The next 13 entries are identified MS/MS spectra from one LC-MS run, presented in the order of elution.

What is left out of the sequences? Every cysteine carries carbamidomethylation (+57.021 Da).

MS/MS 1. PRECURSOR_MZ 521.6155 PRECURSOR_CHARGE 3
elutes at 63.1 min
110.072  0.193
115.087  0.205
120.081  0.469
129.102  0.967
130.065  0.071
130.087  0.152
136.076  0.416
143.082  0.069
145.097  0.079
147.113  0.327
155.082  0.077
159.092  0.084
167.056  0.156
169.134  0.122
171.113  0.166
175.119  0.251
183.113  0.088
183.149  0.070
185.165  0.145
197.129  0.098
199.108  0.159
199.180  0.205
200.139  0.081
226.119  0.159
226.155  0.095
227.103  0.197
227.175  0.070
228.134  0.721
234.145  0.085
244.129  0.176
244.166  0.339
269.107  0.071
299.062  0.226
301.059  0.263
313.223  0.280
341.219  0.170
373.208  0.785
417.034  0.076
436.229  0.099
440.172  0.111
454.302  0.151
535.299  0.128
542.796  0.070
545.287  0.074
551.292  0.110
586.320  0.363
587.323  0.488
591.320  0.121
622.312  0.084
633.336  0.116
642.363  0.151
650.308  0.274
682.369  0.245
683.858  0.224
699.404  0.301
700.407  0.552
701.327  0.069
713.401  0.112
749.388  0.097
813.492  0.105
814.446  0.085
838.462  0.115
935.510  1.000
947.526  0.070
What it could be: {"VPTSDKPGVFVNFR": "99%"}
Explained peaks:
120.081: immonium F
169.134: a(2)
175.119: y(1)
197.129: b(2)
436.229: y(3)
535.299: y(4)
633.336: y(11)(2+)
682.369: y(5)
683.858: y(12)(2+)
838.462: y(7)
935.510: y(8)
Probably co-isolated: GGLIIGGVPEK (2+, m/z 520.31): y(1) 147.113, b(3) 228.134, b(4) 341.219, y(3) 373.208, b(5) 454.302, y(6) 586.320, y(7) 699.404

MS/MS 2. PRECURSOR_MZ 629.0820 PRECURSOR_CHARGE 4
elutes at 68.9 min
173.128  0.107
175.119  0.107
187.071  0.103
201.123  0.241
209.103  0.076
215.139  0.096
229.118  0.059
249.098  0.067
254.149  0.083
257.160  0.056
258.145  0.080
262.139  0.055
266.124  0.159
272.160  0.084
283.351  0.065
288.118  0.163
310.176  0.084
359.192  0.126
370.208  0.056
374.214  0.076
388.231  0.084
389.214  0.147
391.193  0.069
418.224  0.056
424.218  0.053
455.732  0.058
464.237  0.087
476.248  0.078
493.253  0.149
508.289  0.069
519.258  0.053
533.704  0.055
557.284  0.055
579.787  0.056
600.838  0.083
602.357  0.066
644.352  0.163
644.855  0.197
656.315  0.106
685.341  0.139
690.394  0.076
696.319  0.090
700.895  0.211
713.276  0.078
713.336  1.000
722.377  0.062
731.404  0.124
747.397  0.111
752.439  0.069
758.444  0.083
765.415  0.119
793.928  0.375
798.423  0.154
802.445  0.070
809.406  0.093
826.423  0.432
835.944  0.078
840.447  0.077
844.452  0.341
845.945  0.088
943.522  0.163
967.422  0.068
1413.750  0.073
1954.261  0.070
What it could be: {"HQLGGYGITGELSTRPVASLSGGQK": "99%"}
Explained peaks:
173.128: int LS-CO
187.071: int GE
201.123: int LS
215.139: int IT
249.098: b(2)-NH3
254.149: int GIT-H2O
257.160: y(2)-H2O
258.145: y(2)-NH3
266.124: b(2)
272.160: int GIT
288.118: int TGE
359.192: int ASLS
389.214: y(4)
418.224: b(4)-H2O
464.237: b(9)(2+)
476.248: y(5)
493.253: b(5)
600.838: y(12)(2+)
644.352: y(13)(2+)
644.855: y(13)(2+) 13C
656.315: b(6)
685.341: a(7)
700.895: y(14)(2+)
713.336: b(7)
747.397: y(8)
765.415: y(15)(2+)
793.928: y(16)(2+)
798.423: a(8)
826.423: b(8)
835.944: y(17)-NH3(2+)
844.452: y(17)(2+)
943.522: y(10)

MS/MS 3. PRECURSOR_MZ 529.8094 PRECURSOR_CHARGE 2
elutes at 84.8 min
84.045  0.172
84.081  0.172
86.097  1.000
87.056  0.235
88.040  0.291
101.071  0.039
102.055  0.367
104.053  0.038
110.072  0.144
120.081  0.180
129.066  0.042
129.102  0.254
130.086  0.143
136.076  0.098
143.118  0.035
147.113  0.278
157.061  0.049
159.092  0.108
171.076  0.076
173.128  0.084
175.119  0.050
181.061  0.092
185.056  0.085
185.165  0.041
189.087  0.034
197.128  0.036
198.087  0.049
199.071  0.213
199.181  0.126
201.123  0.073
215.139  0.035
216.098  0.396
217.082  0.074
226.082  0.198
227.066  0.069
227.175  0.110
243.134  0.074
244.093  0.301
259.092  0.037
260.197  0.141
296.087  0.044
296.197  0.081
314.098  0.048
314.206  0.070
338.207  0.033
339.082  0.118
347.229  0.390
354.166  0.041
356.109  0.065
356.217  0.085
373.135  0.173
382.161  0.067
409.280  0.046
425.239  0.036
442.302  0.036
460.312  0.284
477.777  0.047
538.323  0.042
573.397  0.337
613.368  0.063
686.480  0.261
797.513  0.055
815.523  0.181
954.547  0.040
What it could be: {"NEEILLSLK": "99%"}
Explained peaks:
84.045: immonium E-H2O
84.081: immonium K-NH3
86.097: immonium L/I
87.056: a(1)
102.055: immonium E
129.102: y(1)-H2O
130.086: y(1)-NH3
147.113: y(1)
173.128: int LS-CO
199.181: int IL-CO
201.123: int LS
215.139: int EI-CO
216.098: a(2)
226.082: b(2)-H2O
227.066: b(2)-NH3
227.175: int IL
243.134: int EI
244.093: b(2)
259.092: int EE
260.197: y(2)
296.197: int LLS-H2O
314.206: int LLS
338.207: int EIL-H2O
347.229: y(3)
356.109: b(3)-NH3
356.217: int EIL
373.135: b(3)
442.302: y(4)-H2O
460.312: y(4)
573.397: y(5)
686.480: y(6)
797.513: y(7)-H2O
815.523: y(7)

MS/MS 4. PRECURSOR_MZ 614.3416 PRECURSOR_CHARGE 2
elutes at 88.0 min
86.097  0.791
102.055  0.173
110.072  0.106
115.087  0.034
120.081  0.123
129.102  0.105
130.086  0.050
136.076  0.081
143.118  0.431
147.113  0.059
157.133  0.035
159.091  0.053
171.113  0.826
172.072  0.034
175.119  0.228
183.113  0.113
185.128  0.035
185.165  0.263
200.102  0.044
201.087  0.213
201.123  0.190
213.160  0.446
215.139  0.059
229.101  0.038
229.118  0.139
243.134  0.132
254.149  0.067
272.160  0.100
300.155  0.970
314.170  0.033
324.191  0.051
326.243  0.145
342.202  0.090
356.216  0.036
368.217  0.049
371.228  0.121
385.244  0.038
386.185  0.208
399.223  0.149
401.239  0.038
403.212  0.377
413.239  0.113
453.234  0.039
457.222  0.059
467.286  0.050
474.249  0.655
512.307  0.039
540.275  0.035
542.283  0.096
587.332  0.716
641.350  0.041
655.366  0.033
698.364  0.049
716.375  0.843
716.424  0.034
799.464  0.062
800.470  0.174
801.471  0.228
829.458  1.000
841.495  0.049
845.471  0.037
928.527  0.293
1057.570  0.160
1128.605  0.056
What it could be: {"VAEVLEIAPMR": "99%"}
Explained peaks:
86.097: immonium L/I
102.055: immonium E
143.118: a(2)
157.133: int IA-CO
171.113: b(2)
175.119: y(1)
185.128: int IA
185.165: int VL-CO
201.087: int AE
201.123: int EV-CO
213.160: int VL
215.139: int LE-CO
229.101: int PM
229.118: int EV
243.134: int LE
272.160: a(3)
300.155: b(3)
314.170: int EIA
324.191: int EVL-H2O
342.202: int EVL
356.216: int LEI
371.228: a(4)
386.185: y(3)-NH3
399.223: b(4)
403.212: y(3)
413.239: int AEVL
457.222: y(4)-NH3
474.249: y(4)
512.307: b(5)
587.332: y(5)
641.350: b(6)
698.364: y(6)-H2O
716.375: y(6)
829.458: y(7)
928.527: y(8)
1057.570: y(9)
1128.605: y(10)

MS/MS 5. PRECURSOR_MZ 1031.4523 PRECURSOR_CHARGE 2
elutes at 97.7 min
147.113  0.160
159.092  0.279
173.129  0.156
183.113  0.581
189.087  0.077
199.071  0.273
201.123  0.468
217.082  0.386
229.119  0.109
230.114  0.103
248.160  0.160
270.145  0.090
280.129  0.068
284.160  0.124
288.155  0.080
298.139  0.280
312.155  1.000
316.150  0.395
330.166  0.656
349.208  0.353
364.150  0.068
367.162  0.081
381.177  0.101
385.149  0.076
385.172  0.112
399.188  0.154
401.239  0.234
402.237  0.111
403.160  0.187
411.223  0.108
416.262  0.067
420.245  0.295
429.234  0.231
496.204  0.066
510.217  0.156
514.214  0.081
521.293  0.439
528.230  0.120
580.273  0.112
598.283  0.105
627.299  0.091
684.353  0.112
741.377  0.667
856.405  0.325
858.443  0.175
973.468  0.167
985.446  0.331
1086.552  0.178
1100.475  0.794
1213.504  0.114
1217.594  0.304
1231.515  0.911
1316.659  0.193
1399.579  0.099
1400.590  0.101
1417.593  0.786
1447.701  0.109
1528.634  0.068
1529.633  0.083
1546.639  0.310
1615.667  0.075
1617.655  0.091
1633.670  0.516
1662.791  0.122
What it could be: {"LSEVSEWMDEDGYTATTK": "99%"}
Explained peaks:
147.113: y(1)
159.092: immonium W
173.129: a(2)
183.113: b(2)-H2O
189.087: int SE-CO
199.071: int SE-H2O
201.123: b(2)
217.082: int SE
229.119: int EV
248.160: y(2)
298.139: int SEV-H2O
312.155: b(3)-H2O
316.150: int SEV
330.166: b(3)
349.208: y(3)
385.149: int SEW-H2O
401.239: a(4)
402.237: y(4)-H2O
403.160: int SEW
411.223: b(4)-H2O
420.245: y(4)
429.234: b(4)
521.293: y(5)
627.299: b(6)-H2O
684.353: y(6)
741.377: y(7)
856.405: y(8)
985.446: y(9)
1100.475: y(10)
1213.504: y(11)-H2O
1231.515: y(11)
1399.579: y(12)-H2O
1400.590: y(12)-H2O 13C
1417.593: y(12)
1528.634: y(13)-H2O
1529.633: y(13)-H2O 13C
1546.639: y(13)
1615.667: y(14)-H2O
1633.670: y(14)

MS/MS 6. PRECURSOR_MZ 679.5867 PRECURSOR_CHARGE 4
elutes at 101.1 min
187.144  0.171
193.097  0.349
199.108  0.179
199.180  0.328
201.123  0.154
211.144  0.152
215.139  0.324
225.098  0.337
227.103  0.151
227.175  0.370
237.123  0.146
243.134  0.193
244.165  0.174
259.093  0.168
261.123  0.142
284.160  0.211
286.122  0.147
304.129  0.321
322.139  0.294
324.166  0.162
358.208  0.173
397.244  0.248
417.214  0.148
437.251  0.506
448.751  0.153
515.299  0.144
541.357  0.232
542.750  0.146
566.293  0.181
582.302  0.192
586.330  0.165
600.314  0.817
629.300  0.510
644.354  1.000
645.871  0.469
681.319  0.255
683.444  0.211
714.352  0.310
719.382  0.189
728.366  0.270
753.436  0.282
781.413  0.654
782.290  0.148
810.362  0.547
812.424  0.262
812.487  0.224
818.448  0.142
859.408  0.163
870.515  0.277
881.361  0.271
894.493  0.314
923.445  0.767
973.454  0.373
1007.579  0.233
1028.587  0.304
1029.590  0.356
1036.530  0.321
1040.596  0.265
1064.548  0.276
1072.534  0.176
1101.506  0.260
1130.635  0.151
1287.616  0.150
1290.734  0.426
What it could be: {"YTGHCYVCSPSLPSVLLHPQLMR": "90%"}
Explained peaks:
237.123: a(2)
284.160: int PSV
304.129: b(3)-H2O
322.139: b(3)
397.244: int LPSV
644.354: y(5)
645.871: y(11)(2+)
781.413: y(6)
782.290: b(6)
881.361: b(7)
894.493: y(7)
1007.579: y(8)
1290.734: y(11)

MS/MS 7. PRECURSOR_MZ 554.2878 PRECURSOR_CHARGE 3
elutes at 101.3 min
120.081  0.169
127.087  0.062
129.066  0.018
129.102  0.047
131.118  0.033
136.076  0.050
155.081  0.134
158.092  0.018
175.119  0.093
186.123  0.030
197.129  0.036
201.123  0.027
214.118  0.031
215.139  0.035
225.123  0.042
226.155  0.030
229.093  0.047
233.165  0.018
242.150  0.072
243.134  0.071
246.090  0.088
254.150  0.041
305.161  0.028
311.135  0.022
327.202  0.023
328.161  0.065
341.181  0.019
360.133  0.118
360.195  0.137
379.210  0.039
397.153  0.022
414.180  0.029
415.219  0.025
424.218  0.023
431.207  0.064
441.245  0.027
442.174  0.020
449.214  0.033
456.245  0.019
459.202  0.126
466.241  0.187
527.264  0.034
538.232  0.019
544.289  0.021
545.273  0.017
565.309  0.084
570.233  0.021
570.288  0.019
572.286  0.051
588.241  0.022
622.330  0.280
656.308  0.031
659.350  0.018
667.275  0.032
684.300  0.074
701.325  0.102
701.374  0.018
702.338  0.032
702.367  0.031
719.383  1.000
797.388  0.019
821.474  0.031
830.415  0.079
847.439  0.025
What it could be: {"MNNVLELQPGVSGFR": "99%"}
Explained peaks:
120.081: immonium F
127.087: int PG-CO
155.081: int PG
158.092: y(1)-NH3
175.119: y(1)
186.123: int NV-CO
214.118: int NV
215.139: int LE-CO
225.123: int LE-H2O
229.093: int NN
242.150: int LQ
243.134: int LE
246.090: b(2)
254.150: int PGV
305.161: y(2)-NH3
327.202: int NVL
328.161: int NNV
341.181: int PGVS
360.133: b(3)
360.195: y(7)(2+)
379.210: y(3)
415.219: y(8)-H2O(2+)
431.207: a(4)
441.245: int NNVL
442.174: b(4)-NH3
449.214: y(4)-NH3
456.245: int NVLE
459.202: b(4)
466.241: y(4)
544.289: a(5)
545.273: int PGVSGF
565.309: y(5)
572.286: b(5)
622.330: y(6)
684.300: b(6)-NH3
701.325: b(6)
701.374: y(7)-H2O
719.383: y(7)
797.388: b(7)-NH3
830.415: y(8)-NH3
847.439: y(8)

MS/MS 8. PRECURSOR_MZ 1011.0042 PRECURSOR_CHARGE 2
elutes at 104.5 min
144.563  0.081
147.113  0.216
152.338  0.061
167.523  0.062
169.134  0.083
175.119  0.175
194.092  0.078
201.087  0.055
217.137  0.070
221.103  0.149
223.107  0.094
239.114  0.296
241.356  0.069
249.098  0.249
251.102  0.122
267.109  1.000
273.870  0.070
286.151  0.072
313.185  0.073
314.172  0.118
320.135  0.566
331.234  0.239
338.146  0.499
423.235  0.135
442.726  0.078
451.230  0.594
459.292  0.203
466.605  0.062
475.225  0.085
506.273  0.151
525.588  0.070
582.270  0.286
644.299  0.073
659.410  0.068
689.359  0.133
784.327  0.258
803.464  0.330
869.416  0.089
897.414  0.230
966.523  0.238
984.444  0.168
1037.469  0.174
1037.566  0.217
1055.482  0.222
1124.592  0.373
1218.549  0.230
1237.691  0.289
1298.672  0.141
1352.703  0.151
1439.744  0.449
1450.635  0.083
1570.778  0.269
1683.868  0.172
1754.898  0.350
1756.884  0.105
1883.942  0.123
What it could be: {"HEALMSDLSAYGSSIQALK": "99%"}
Explained peaks:
147.113: y(1)
201.087: int EA
239.114: a(2)
249.098: b(2)-H2O
267.109: b(2)
313.185: int IQA
314.172: int EAL
320.135: b(3)-H2O
331.234: y(3)
338.146: b(3)
423.235: a(4)
451.230: b(4)
459.292: y(4)
582.270: b(5)
659.410: y(6)
784.327: b(7)
803.464: y(8)
869.416: a(8)
897.414: b(8)
966.523: y(9)
984.444: b(9)
1037.469: b(10)-H2O
1037.566: y(10)
1055.482: b(10)
1124.592: y(11)
1218.549: b(11)
1352.703: y(13)
1439.744: y(14)
1570.778: y(15)
1683.868: y(16)
1754.898: y(17)
1883.942: y(18)

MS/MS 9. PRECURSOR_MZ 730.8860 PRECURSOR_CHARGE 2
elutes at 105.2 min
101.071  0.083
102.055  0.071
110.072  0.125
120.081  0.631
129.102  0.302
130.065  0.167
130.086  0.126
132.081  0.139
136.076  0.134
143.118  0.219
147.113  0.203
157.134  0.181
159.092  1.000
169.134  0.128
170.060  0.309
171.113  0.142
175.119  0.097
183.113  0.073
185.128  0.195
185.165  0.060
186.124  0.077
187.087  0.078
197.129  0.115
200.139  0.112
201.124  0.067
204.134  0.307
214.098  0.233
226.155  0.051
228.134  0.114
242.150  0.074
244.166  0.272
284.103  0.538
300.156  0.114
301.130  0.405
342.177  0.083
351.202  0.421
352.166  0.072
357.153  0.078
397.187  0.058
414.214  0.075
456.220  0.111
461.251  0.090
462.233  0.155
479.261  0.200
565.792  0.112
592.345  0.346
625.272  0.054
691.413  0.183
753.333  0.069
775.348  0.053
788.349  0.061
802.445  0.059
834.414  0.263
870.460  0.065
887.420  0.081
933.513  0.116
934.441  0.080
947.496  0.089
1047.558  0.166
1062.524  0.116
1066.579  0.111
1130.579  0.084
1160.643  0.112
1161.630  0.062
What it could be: {"WNLNNQVLQFGK": "99%"}
Explained peaks:
101.071: immonium Q
120.081: immonium F
129.102: y(1)-H2O
130.086: y(1)-NH3
147.113: y(1)
159.092: immonium W
186.124: y(2)-H2O
200.139: int NL-CO
204.134: y(2)
228.134: int NL
242.150: int LQ
284.103: b(2)-NH3
301.130: b(2)
342.177: int NLN
351.202: y(3)
357.153: int NNQ
397.187: b(3)-NH3
414.214: b(3)
456.220: int NLNN
461.251: y(4)-H2O
462.233: y(4)-NH3
479.261: y(4)
592.345: y(5)
625.272: b(5)-NH3
691.413: y(6)
753.333: b(6)-NH3
802.445: y(7)-NH3
933.513: y(8)
1047.558: y(9)
1160.643: y(10)

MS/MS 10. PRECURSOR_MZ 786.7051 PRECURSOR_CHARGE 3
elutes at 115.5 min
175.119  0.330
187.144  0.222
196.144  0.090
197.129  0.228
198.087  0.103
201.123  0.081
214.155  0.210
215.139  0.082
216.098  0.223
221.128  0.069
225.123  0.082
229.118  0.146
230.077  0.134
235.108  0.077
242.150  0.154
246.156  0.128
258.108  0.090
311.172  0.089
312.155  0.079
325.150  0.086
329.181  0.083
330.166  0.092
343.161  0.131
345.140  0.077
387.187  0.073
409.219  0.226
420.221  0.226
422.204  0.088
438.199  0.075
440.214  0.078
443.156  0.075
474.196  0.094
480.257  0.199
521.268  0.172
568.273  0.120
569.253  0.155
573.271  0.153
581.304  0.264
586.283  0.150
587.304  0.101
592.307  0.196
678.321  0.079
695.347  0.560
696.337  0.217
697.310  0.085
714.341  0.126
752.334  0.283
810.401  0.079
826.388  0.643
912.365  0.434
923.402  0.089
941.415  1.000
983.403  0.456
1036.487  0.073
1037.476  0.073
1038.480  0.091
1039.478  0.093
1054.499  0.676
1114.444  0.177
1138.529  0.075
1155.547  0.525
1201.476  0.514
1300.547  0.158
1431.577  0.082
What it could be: {"QLSQEQLDNFTLDMNTAYAR": "99%"}
Explained peaks:
175.119: y(1)
187.144: int TL-CO
197.129: int TL-H2O
198.087: int SQ-H2O
201.123: int LS
214.155: a(2)
215.139: int TL
216.098: int SQ
225.123: b(2)-NH3
229.118: int LD
230.077: int DN
235.108: int AY
242.150: b(2)
246.156: y(2)
258.108: int QE
311.172: b(3)-H2O
312.155: b(3)-NH3
329.181: b(3)
330.166: int TLD
343.161: int LDN
345.140: int SQE
409.219: y(3)
440.214: b(4)-NH3
480.257: y(4)
568.273: b(5)-H2O
569.253: b(5)-NH3
581.304: y(5)
586.283: b(5)
678.321: y(6)-NH3
695.347: y(6)
696.337: b(6)-H2O
697.310: b(6)-NH3
714.341: b(6)
810.401: b(7)-NH3
826.388: y(7)
923.402: y(8)-H2O
941.415: y(8)
1036.487: y(9)-H2O
1037.476: y(9)-NH3
1038.480: b(9)-H2O
1039.478: b(9)-NH3
1054.499: y(9)
1138.529: y(10)-NH3
1155.547: y(10)
Probably co-isolated: SALDSLPSSAMVSMACCATGSTR (3+, m/z 787.35): b(4) 387.187, y(4) 420.221, y(5) 521.268, b(6) 587.304, y(6) 592.307, y(7) 752.334, y(8) 912.365, y(9) 983.403, y(10) 1114.444, y(11) 1201.476, y(12) 1300.547, y(13) 1431.577

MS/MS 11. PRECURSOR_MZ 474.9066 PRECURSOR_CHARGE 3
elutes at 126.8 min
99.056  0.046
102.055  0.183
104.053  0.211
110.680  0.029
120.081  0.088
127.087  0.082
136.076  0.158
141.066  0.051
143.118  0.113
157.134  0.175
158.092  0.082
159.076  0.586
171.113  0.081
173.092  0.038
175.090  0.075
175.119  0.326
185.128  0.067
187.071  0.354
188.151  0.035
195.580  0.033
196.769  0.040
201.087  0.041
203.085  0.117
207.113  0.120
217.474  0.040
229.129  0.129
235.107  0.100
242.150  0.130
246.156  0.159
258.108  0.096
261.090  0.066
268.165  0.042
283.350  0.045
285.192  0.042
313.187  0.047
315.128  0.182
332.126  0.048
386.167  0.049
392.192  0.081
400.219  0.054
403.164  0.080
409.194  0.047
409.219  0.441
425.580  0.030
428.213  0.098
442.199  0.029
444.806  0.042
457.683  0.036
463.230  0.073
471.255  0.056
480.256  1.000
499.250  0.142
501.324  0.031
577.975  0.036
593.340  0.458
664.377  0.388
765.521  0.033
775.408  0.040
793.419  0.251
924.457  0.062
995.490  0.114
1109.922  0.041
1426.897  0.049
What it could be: {"DAAGIAMEAIAYAR": "99%"}
Explained peaks:
102.055: immonium E
104.053: immonium M
136.076: immonium Y
143.118: int GI-CO
157.134: int IA-CO
158.092: y(1)-NH3
159.076: a(2)
171.113: int GI
173.092: int EA-CO
175.090: int AM-CO
175.119: y(1)
185.128: int IA
187.071: b(2)
201.087: int EA
203.085: int AM
207.113: int AY-CO
229.129: y(2)-NH3
235.107: int AY
242.150: int AGI
246.156: y(2)
258.108: b(3)
261.090: int ME
313.187: int AAGI
315.128: b(4)
332.126: int AME
392.192: y(3)-NH3
400.219: a(5)
403.164: int AMEA
409.219: y(3)
428.213: b(5)
463.230: y(4)-NH3
471.255: a(6)
480.256: y(4)
499.250: b(6)
593.340: y(5)
664.377: y(6)
775.408: y(7)-H2O
793.419: y(7)
924.457: y(8)
995.490: y(9)

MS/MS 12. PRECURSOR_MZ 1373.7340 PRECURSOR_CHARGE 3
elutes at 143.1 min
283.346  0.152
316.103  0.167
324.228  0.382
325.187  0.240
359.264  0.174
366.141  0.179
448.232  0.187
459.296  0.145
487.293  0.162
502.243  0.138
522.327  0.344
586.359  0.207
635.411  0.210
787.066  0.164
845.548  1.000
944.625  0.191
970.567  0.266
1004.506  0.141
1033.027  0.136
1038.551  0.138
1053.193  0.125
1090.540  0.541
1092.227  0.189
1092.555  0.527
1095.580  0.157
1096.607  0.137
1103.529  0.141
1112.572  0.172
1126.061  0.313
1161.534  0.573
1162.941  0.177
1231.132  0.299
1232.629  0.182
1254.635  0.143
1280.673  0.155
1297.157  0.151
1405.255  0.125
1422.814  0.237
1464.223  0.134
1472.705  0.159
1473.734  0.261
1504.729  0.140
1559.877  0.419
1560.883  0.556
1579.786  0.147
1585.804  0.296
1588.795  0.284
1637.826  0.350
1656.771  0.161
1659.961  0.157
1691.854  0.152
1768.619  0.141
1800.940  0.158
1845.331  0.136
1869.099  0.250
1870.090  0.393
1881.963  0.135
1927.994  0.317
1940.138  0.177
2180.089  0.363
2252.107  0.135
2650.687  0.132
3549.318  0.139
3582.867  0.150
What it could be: {"VMDRPGNYVEPTIITGLAHDAPIVHTETFVPILYVLK": "90%"}
Explained peaks:
324.228: int PIL
359.264: y(3)
487.293: int PILY
502.243: b(4)
522.327: y(4)
586.359: int PILYV
635.411: y(5)
845.548: y(7)
944.625: y(8)
970.567: y(17)(2+)
1033.027: b(19)(2+)
1090.540: b(20)(2+)
1096.607: y(19)(2+)
1126.061: b(21)(2+)
1161.534: b(10)
1231.132: b(23)(2+)
1280.673: b(24)(2+)
1422.814: y(12)
1464.223: b(27)(2+)
1472.705: b(13)
1559.877: y(13)
1560.883: y(13) 13C
1579.786: b(29)-NH3(2+)
1585.804: b(14)
1637.826: b(30)(2+)
1869.099: y(16)
1870.090: y(16) 13C
1927.994: b(18)
1940.138: y(17)
2180.089: b(20)

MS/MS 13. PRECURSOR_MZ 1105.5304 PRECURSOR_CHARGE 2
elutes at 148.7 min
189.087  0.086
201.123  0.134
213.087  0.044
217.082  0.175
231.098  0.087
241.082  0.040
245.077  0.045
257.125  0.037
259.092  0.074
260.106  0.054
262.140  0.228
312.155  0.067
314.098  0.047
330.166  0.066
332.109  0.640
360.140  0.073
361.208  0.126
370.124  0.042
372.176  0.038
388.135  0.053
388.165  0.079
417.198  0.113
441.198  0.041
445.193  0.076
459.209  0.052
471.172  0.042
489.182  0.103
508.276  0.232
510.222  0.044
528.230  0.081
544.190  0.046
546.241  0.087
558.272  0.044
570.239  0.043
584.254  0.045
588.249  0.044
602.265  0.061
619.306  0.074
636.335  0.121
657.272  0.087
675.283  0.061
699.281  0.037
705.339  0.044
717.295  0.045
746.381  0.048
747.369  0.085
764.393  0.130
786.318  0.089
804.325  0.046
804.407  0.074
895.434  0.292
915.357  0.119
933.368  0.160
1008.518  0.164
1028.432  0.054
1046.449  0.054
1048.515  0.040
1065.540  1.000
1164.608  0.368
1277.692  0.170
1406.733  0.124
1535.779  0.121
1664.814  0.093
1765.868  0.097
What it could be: {"SEDITEEELVGLMQQFVDK": "99%"}
Explained peaks:
189.087: a(2)
213.087: int TE-H2O
217.082: b(2)
231.098: int TE
241.082: int EE-H2O
245.077: int ED
257.125: int QQ
259.092: int EE
260.106: int MQ
262.140: y(2)
312.155: int DIT-H2O
314.098: b(3)-H2O
330.166: int DIT
332.109: b(3)
360.140: int TEE
361.208: y(3)
370.124: int EEE-H2O
372.176: int EEL
388.135: int EEE
388.165: int MQQ
417.198: a(4)
445.193: b(4)
459.209: int EDIT
489.182: int TEEE
508.276: y(4)
528.230: b(5)-H2O
546.241: b(5)
619.306: y(5)-NH3
636.335: y(5)
657.272: b(6)-H2O
675.283: b(6)
746.381: y(6)-H2O
747.369: y(6)-NH3
764.393: y(6)
786.318: b(7)-H2O
804.325: b(7)
895.434: y(7)
915.357: b(8)-H2O
933.368: b(8)
1008.518: y(8)
1046.449: b(9)
1048.515: y(9)-NH3
1065.540: y(9)
1164.608: y(10)
1277.692: y(11)
1406.733: y(12)
1535.779: y(13)
1664.814: y(14)
1765.868: y(15)

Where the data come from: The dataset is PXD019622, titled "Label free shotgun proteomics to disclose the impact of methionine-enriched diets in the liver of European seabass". Taxonomy: Dicentrarchus labrax. Conditions of this sample: material: liver; time: 85 days of feeding. The proteins underwent trypsin digestion. Mass spectrometer: Q Exactive.